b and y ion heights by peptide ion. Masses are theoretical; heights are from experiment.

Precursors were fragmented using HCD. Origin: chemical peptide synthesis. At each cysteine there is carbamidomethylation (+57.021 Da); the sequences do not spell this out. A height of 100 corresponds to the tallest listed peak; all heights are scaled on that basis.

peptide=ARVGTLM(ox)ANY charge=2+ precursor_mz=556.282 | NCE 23
182.081 42 y1
228.146 16 b2
296.124 42 y2
299.687 1 b6++
327.214 10 b3
367.161 24 y3
373.205 59 b7++
384.235 6 b4
408.723 31 b8++
465.745 69 b9++
485.283 13 b5
514.197 11 y4
598.367 49 b6
627.281 4 y5
745.403 100 b7
816.440 87 b8
884.418 12 y8
930.483 55 b9

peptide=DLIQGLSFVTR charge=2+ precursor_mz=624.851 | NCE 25
175.119 3 y1
229.118 84 b2
276.167 11 y2
305.171 1 y5++
342.202 43 b3
361.713 1 y6++
375.235 9 y3
454.253 21 y8++
470.261 8 b4
510.795 42 y9++
522.303 15 y4
527.282 10 b5
567.338 1 y10++
609.336 41 y5
640.366 6 b6
722.420 14 y6
727.398 2 b7
779.441 100 y7
907.500 85 y8
973.535 1 b9
1020.584 10 y9
1074.583 1 b10

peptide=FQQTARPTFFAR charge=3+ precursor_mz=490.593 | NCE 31
175.119 8 y1
246.156 1 y2
270.650 1 y4++
276.134 11 b2
369.700 2 y6++
393.224 3 y3
447.751 2 y7++
483.269 9 y8++
533.793 23 y9++
540.293 2 y4
597.823 100 y10++
641.341 1 y5
661.852 28 y11++
738.393 10 y6

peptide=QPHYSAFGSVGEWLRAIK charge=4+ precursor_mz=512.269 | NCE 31
147.113 28 y1
226.119 9 b2
260.197 4 y2
357.882 2 y9+++
363.178 3 b3
393.753 10 y6++
458.274 4 y7++
486.785 70 y8++
536.319 47 y9++
579.835 28 y10++
600.419 11 y5
608.346 100 y11++
681.880 33 y12++
684.310 13 b6
717.399 7 y13++
786.498 24 y6
842.446 3 y15++
915.541 9 y7
972.562 40 y8

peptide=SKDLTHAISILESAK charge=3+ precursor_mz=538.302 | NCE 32
147.113 37 y1
216.134 25 b2
218.150 7 y2
305.182 24 y3
331.161 8 b3
341.680 42 b6++
377.198 36 b7++
433.740 13 b8++
434.225 18 y4
444.245 3 b4
477.256 12 b9++
533.798 9 b10++
534.806 36 y10++
545.293 6 b5
547.309 30 y5
585.330 19 y11++
590.340 6 b11++
641.872 10 y12++
654.862 3 b12++
660.393 18 y6
682.352 14 b6
698.378 5 b13++
699.385 100 y13++
733.896 3 b14++
747.425 79 y7
753.389 19 b7
763.433 5 y14++
860.509 44 y8
866.473 7 b8
931.546 31 y9
953.505 4 b9
1066.589 3 b10
1068.605 5 y10
1169.652 3 y11

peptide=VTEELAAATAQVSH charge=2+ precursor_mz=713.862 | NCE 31
156.077 100 y1
201.123 12 b2
243.109 22 y2
330.166 5 b3
342.177 11 y3
459.209 16 b4
470.236 7 y4
541.273 11 y5
572.293 5 b5
642.321 17 y6
643.330 10 b6
713.358 44 y7
784.395 36 y8
785.404 12 b8
855.432 40 y9
968.516 11 y10
1226.601 5 y12
1271.648 29 b13

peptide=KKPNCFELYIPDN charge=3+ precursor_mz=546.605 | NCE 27
129.102 4 b2++
133.061 32 y1
248.088 12 y2
257.197 4 b2
345.140 100 y3
388.200 1 b6++
452.721 2 b7++
458.225 3 y4
468.293 1 b4
509.263 17 b8++
590.795 75 b9++
628.324 1 b5
647.337 81 b10++
695.863 3 b11++
734.372 1 y6
753.376 9 b12++
775.392 1 b6
904.435 3 b7
1017.519 7 b8
1180.582 16 b9
1293.666 2 b10

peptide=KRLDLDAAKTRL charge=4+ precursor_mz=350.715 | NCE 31
132.102 3 y1
257.161 3 b4++
259.176 7 y4++
288.203 9 y2
294.695 10 y5++
330.214 18 y6++
371.216 10 b6++
387.727 11 y7++
389.251 100 y3
424.586 5 y11+++
513.314 10 b4
517.346 49 y4
588.383 29 y5
626.398 7 b5
659.420 12 y6
741.425 9 b6
774.447 11 y7
812.462 6 b7

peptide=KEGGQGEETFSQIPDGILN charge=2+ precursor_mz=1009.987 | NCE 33
133.061 26 y1
246.145 52 y2
258.145 6 b2
315.166 2 b3
359.229 2 y3
372.188 1 b4
416.250 3 y4
458.704 2 b9++
500.246 9 b5
531.277 1 y5
532.238 3 b10++
557.268 4 b6
575.754 4 b11++
628.330 100 y6
639.784 6 b12++
686.310 11 b7
696.326 5 b13++
741.414 8 y7
815.353 11 b8
830.876 4 b16++
887.418 1 b17++
916.401 9 b9
1063.469 10 b10
1150.501 5 b11
1278.560 12 b12
1391.644 4 b13